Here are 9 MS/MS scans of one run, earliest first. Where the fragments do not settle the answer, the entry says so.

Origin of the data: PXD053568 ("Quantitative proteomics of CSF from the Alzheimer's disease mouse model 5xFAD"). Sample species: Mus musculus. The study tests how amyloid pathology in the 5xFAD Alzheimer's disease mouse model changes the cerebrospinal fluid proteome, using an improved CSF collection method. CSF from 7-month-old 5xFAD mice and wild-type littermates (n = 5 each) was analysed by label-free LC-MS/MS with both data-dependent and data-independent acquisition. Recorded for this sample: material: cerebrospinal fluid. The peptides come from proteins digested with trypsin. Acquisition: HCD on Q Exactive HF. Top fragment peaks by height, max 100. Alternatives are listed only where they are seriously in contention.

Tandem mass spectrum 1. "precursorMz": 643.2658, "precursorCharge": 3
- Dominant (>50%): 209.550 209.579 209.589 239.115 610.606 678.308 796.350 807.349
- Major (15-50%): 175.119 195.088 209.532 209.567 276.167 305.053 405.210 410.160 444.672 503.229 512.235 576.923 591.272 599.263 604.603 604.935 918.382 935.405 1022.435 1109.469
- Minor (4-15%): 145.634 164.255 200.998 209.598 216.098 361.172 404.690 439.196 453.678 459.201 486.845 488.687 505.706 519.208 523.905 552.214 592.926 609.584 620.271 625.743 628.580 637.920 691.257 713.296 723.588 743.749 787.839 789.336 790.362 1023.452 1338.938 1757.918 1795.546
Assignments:
- y1 +R, 175.119
- y2 +T, 276.167
- y3 +E, 405.210
- y5 +GE, 591.272
- y6 +S, 678.308
- y7 +E, 807.349
- y8 +Q, 935.405
- y9 +S, 1022.435
- y10 +S, 1109.469
- y15+++, 609.584
- b2 +TH, 239.115
- b5 +S[Phospho]RE, 691.257
- b6++ +Q, 410.160
- b7++ +S, 453.678
- b10++ +SQE, 625.743
- y7-H2O, 789.336
- y8-NH3, 918.382
- y8-H2O++, 459.201
- y14-H3PO4++, 796.350
- b6-H3PO4++, 361.172
- b7-H3PO4++, 404.690
- b7-H2O++, 444.672
- b9-H3PO4, 1023.452
- b9-H3PO4++, 512.235
- b9-H2O++, 552.214
- b11-H3PO4++, 620.271
- b13-H3PO4++, 713.296
- parent-H3PO4+++, 610.606
- int QS, 216.098
Peptide: THS[Phospho]REQSSQESGEETR (98%)

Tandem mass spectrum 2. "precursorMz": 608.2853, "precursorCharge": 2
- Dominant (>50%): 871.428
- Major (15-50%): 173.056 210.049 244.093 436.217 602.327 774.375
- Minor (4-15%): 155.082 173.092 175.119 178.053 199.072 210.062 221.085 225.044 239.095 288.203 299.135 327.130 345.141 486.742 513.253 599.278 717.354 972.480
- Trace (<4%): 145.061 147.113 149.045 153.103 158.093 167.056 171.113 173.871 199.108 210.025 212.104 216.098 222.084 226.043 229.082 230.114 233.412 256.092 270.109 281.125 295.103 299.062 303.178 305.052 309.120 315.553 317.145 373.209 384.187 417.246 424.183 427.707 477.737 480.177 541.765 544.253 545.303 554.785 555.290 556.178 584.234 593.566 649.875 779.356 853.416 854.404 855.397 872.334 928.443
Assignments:
- y1 +R, 175.119
- y2 +L, 288.203
- y3 +E, 417.246
- y4 +Q, 545.303
- y5 +G, 602.327
- y6 +N[Deamidated], 717.354
- y7 +G, 774.375
- y8 +P, 871.428
- y8++, 436.217
- y9 +T, 972.480
- y9++, 486.742
- b2 +DG, 173.056
- b3 +A, 244.093
- b4 +T, 345.141
- y1-NH3, 158.093
- y8-H2O, 853.416
- y8-NH3, 854.404
- y8-NH3++, 427.707
- y9-H2O++, 477.737
- y10-H2O++, 513.253
- y11-H2O++, 541.765
- b4-H2O, 327.130
- b5-H2O, 424.183
- a2, 145.061
- a3, 216.098
- a4, 317.145
- parent-H2O++, 599.278
- int PG, 155.082
- int TP-CO, 171.113
- int AT, 173.092
- int TP, 199.108
- int GAT-H2O, 212.104
- int GAT, 230.114
- int PGN[Deamidated], 270.109
- int PGN[Deamidated]GQE, 584.234
Peptide: DGATPGN[Deamidated]GQELR (99%)

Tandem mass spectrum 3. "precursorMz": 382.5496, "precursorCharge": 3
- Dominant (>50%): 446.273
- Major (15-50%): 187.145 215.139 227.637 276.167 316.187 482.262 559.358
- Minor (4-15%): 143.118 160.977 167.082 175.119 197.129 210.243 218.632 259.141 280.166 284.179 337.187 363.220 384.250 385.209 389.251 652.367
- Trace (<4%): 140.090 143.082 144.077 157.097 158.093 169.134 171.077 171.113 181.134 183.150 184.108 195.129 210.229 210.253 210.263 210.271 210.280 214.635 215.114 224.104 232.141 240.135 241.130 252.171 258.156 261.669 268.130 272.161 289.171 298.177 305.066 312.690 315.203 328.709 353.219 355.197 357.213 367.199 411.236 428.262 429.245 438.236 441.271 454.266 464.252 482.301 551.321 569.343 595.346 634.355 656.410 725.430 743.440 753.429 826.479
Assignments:
- y1 +R, 175.119
- y2 +T, 276.167
- y4 +AV, 446.273
- y6 +LP, 656.410
- y6++, 328.709
- y7 +S, 743.440
- y1-NH3, 158.093
- y2-H2O, 258.156
- y2-NH3, 259.141
- y4-H2O, 428.262
- y4-NH3, 429.245
- y4-H2O++, 214.635
- y7-H2O, 725.430
- y7-H2O++, 363.220
- int AVT, 272.161
- int SLP-H2O, 280.166
- int SLP, 298.177
- int GSLP, 355.197
Peptide: TQNGSLPAVTR selected as M+2 (70%); TQNGSPLAVTR selected as M+2 (15%)
These differ by one swap of neighbours.

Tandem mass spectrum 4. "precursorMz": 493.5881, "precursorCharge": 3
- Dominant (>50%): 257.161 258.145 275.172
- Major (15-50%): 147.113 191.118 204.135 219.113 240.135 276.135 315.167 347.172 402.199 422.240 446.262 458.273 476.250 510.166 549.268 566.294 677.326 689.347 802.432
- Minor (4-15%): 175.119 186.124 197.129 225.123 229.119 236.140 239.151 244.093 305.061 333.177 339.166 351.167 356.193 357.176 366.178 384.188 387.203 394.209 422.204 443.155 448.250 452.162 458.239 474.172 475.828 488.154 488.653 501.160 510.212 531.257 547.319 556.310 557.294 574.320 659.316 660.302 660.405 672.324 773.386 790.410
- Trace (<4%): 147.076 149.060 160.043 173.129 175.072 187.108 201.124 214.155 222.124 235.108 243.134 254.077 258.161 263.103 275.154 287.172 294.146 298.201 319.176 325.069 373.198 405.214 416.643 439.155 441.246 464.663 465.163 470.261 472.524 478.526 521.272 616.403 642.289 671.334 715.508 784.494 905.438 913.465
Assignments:
- y1 +K, 147.113
- y2 +G, 204.135
- y3 +E, 333.177
- y4 +L, 446.262
- y5 +Q, 574.320
- y6 +N[Deamidated], 689.347
- y7 +L, 802.432
- b2 +KG, 186.124
- b3 +T, 287.172
- b4 +D, 402.199
- b5 +F, 549.268
- b6 +Q, 677.326
- b6++, 339.166
- b7 +L, 790.410
- b8 +N[Deamidated], 905.438
- y2-NH3, 187.108
- y3-H2O, 315.167
- y5-H2O, 556.310
- y5-NH3, 557.294
- y6-H2O, 671.334
- y6-NH3, 672.324
- y8-NH3, 913.465
- b4-H2O, 384.188
- b5-H2O, 531.257
- b6-H2O, 659.316
- b6-NH3, 660.302
- b7-NH3, 773.386
- a5, 521.272
- int QLN[Deamidated], 357.176
- int LN[Deamidated]QL, 470.261
Peptide: KGTDFQLN[Deamidated]QLEGK (99%)

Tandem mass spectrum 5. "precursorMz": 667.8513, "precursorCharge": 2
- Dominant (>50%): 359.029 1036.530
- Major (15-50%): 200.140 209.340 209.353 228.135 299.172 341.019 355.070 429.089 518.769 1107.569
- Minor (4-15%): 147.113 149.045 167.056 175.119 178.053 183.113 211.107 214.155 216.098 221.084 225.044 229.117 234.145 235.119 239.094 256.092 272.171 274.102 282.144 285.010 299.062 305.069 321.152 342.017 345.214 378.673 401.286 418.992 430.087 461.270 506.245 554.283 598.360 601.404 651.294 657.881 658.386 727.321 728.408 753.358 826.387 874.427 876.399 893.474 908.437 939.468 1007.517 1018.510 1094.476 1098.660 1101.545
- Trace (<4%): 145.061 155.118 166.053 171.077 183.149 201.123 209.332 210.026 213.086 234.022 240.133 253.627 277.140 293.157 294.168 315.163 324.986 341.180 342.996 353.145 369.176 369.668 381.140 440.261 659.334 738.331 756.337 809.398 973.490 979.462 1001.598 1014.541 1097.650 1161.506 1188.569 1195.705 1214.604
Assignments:
- y1 +K, 147.113
- y2 +S, 234.145
- y4 +VQ, 461.270
- y6 +ED[Cation:Na], 727.321
- y7 +V, 826.387
- y8 +L, 939.468
- y9 +P, 1036.530
- y9++, 518.769
- y10 +A, 1107.569
- y10++, 554.283
- b2 +NL, 228.135
- b3 +A, 299.172
- b8, 874.427
- b9 +V, 973.490
- b10 +Q, 1101.545
- b11 +S, 1188.569
- y9-H2O, 1018.510
- b2-NH3, 211.107
- b3-NH3, 282.144
- a2, 200.140
- parent-NH3++, 659.334
- int VQS, 315.163
Peptide: NLAPLVEDVQSK + a sodium ion in place of a proton (+21.982 Da) (site open) (90%)

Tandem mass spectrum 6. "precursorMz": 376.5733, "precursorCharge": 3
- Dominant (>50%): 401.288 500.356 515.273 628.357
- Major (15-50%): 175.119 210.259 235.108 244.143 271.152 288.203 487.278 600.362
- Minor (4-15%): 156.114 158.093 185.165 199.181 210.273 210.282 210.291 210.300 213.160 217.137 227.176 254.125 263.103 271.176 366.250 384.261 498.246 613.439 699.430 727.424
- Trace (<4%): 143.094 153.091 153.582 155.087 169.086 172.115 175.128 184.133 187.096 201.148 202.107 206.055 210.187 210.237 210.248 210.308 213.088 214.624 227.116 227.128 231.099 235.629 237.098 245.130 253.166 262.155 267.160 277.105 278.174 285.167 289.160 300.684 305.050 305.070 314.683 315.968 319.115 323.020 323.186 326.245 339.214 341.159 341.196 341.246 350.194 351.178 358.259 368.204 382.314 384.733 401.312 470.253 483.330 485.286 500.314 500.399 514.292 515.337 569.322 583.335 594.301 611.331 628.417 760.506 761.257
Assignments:
- y1 +R, 175.119
- y2 +I, 288.203
- y3 +L, 401.288
- y3++, 201.148
- y4 +V, 500.356
- y5 +L, 613.439
- y6 +F, 760.506
- b2 +NR, 271.152
- b3 +P, 368.204
- b4 +F, 515.273
- b5 +L, 628.357
- b5++, 314.683
- b6 +V, 727.424
- y1-NH3, 158.093
- y2-NH3, 271.176
- y3-NH3, 384.261
- y4-NH3, 483.330
- b2-NH3, 254.125
- b3-H2O, 350.194
- b3-NH3, 351.178
- b4-NH3, 498.246
- b5-NH3, 611.331
- a4, 487.278
- a5, 600.362
- a6, 699.430
- int LV-CO, 185.165
- int LI-CO, 199.181
- int LV, 213.160
- int LI, 227.176
- int PF, 245.130
- int LVL, 326.245
Peptide: NRPFLVLIR (99%)

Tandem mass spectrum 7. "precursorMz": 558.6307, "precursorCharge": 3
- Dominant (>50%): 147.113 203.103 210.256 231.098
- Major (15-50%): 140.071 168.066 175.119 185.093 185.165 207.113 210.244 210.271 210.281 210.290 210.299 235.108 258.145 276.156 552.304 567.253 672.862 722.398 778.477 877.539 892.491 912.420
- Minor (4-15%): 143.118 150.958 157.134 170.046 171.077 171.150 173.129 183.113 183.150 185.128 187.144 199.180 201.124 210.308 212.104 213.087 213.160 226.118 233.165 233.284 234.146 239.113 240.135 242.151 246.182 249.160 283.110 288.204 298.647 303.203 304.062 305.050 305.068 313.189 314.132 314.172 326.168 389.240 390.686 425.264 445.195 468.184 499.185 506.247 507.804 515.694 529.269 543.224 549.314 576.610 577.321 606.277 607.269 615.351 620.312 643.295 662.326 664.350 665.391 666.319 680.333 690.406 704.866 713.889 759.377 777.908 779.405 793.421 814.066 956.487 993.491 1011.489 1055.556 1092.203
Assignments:
- y1 +K, 147.113
- y2 +E, 276.156
- y3 +I, 389.240
- y4 +Y, 552.304
- y5 +I, 665.391
- y6 +L, 778.477
- y7 +V, 877.539
- y8++ +H, 507.804
- y10++ +TN, 615.351
- y11++ +N[Deamidated], 672.862
- y12++ +V, 722.398
- b2 +TE, 231.098
- b4 +VN[Deamidated], 445.195
- y2-H2O, 258.145
- y11-NH3++, 664.350
- y12-NH3++, 713.889
- y13-H2O++, 777.908
- b2-H2O, 213.087
- a2, 203.103
- int N[Deamidated]TNH, 468.184
Peptide: TEVN[Deamidated]TNHVLIYIEK (95%)

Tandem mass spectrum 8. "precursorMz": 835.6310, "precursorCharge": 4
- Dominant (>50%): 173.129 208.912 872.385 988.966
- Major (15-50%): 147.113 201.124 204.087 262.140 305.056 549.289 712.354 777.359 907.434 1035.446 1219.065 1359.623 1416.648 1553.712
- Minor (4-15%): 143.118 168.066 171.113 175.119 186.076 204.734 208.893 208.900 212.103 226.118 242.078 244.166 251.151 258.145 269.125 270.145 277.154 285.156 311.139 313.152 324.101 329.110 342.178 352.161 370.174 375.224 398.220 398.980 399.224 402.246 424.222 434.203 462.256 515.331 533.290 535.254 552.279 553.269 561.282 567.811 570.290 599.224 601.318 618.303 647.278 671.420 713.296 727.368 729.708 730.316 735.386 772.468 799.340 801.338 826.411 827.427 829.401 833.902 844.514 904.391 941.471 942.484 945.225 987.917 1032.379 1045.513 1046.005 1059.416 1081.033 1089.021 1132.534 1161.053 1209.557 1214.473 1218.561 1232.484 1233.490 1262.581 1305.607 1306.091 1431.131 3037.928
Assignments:
- y1 +K, 147.113
- y2 +D, 262.140
- y3 +I, 375.224
- y4 +S, 462.256
- y5 +S, 549.289
- y6 +Y, 712.354
- y7 +C[Carbamidomethyl], 872.385
- y8 +Y, 1035.446
- y10 +NL, 1262.581
- y11 +P, 1359.623
- y12 +G, 1416.648
- y13 +H, 1553.712
- y13++, 777.359
- y14++ +I, 833.902
- y15++ +F, 907.434
- y16++ +Y, 988.966
- y17++ +L, 1045.513
- y18++ +S, 1089.021
- y19++ +S, 1132.534
- y20++ +G, 1161.053
- y21++ +N[Deamidated], 1218.561
- y23++ +SS, 1305.607
- b2 +SL, 201.124
- b3 +G, 258.145
- b6 +PNT, 570.290
- b7 +C[Carbamidomethyl], 730.316
- b9 +SS, 904.391
- y21-H2O++, 1209.557
- b6-H2O, 552.279
- b6-NH3, 553.269
- b7-NH3, 713.296
- b8-H2O, 799.340
- b11-NH3, 1059.416
- b13-H2O, 1232.484
- b26-NH3++, 1431.131
- a2, 173.129
- int LG-CO, 143.118
- int LG, 171.113
- int PN, 212.103
- int IH, 251.151
- int GPN, 269.125
- int LY, 277.154
- int YF, 311.139
- int PNT, 313.152
- int YC[Carbamidomethyl], 324.101
- int GPNT, 370.174
- int FIH, 398.220
- int LYF, 424.222
- int YFIH, 561.282
- y21++ isotope, 1219.065
- b13-H2O isotope, 1233.490
Peptide: SLGPNTC[Carbamidomethyl]SSN[Deamidated]GSSLYFIHGPNLYC[Carbamidomethyl]YSSIDK (90%)

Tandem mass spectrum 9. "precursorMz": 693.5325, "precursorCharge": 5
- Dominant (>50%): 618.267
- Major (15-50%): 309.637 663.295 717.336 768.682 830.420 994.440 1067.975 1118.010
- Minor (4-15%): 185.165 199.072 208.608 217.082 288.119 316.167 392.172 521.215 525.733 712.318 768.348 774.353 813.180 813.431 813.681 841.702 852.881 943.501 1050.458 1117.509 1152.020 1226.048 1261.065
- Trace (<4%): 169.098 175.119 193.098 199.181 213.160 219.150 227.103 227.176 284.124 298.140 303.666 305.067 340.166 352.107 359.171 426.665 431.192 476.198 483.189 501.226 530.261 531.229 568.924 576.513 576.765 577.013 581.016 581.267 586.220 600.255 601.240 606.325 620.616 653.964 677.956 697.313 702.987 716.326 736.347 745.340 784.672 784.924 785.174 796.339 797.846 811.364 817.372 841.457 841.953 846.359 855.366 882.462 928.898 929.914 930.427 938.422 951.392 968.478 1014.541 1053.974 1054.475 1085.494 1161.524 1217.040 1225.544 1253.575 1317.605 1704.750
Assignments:
- y1 +R, 175.119
- y3 +GC[Carbamidomethyl], 392.172
- y4 +E, 521.215
- y5 +P, 618.267
- y5++, 309.637
- y6 +V, 717.336
- y6++, 359.171
- y7 +L, 830.420
- y8 +L, 943.501
- y9 +A, 1014.541
- b3 +C[Pyro-carbamidomethyl]AH, 352.107
- b5 +PH, 586.220
- b7++ +HE, 426.665
- b8 +V, 951.392
- b8++, 476.198
- b9 +V, 1050.458
- b9++, 525.733
- b12++ +PFH, 716.326
- b13++ +C[Carbamidomethyl], 796.339
- b13+++, 531.229
- b14 +L, 1704.750
- b14++, 852.881
- b14+++, 568.924
- b16++ +PG, 929.914
- b17++ +E, 994.440
- b17+++, 663.295
- b18++ +F, 1067.975
- b18+++, 712.318
- b19++ +V, 1117.509
- b19+++, 745.340
- b20+++ +S, 774.353
- b21++ +E, 1225.544
- b21+++, 817.372
- b22++ +A, 1261.065
- b23++ +L, 1317.605
- y5-H2O, 600.255
- y5-NH3, 601.240
- b20-H2O++, 1152.020
- int LV-CO, 185.165
- int SE-H2O, 199.072
- int LL-CO, 199.181
- int LV, 213.160
- int SE, 217.082
- int PE, 227.103
- int LL, 227.176
- int PGE, 284.124
- int SEA, 288.119
- int PGEF, 431.192
- int PGEFV, 530.261
- b19++ isotope, 1118.010
- b21++ isotope, 1226.048
Peptide: C[Pyro-carbamidomethyl]AHPHHEVVPFHC[Carbamidomethyl]LPGEFVSEALLVPEGC[Carbamidomethyl]R (70%)